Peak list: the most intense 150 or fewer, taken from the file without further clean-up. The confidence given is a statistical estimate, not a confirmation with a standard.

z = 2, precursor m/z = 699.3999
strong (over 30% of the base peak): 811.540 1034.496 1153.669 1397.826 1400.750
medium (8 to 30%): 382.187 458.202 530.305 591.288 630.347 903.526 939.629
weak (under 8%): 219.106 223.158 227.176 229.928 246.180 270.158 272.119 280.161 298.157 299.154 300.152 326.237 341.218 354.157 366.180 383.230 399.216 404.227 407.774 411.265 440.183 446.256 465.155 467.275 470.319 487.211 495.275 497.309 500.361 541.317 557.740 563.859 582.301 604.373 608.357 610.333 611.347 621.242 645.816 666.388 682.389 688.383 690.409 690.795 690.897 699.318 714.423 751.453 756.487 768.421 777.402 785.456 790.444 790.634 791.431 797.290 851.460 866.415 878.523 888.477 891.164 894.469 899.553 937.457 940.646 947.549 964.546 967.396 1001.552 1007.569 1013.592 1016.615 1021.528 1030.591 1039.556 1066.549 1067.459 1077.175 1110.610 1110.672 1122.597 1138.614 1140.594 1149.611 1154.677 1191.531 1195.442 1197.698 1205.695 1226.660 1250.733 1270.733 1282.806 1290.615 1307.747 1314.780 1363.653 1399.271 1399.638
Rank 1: FPHLLWSGTVLK
Probability correct: 0.98
PTMs: none
Elemental formula: C69H104N16O15
Mass error: -1.0 ppm
Intensity explained: 20%
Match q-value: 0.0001
Organism: Homo sapiens
Observed mass: 1396.785 Da
Order taken from the database: S7-T9, L11-K12
Explained peaks: 604.37 y6, 790.44 y7, 903.53 y8, 1016.62 y9, 1153.67 y10, 1250.73 y11, 382.19 b3, 495.28 b4, 608.36 b5, 1039.56 b9, 1138.61 b10, 1021.53 b9-H2O, 467.28 a4, 1110.61 a10, 690.41 prec-H2O(2+), 690.90 prec-NH3(2+), 1154.68 y10 iso1

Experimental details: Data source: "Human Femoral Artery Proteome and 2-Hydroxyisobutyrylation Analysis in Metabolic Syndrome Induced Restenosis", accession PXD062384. The sample was obtained from Homo sapiens. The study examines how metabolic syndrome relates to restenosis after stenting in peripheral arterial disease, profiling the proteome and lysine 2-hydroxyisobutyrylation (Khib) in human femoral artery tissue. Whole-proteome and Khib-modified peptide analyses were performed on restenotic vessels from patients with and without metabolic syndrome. Protein digestion was performed with trypsin. Source instrument: timsTOF Pro. Processing: isotope clusters collapsed and converted to charge 1; other peaks left as measured.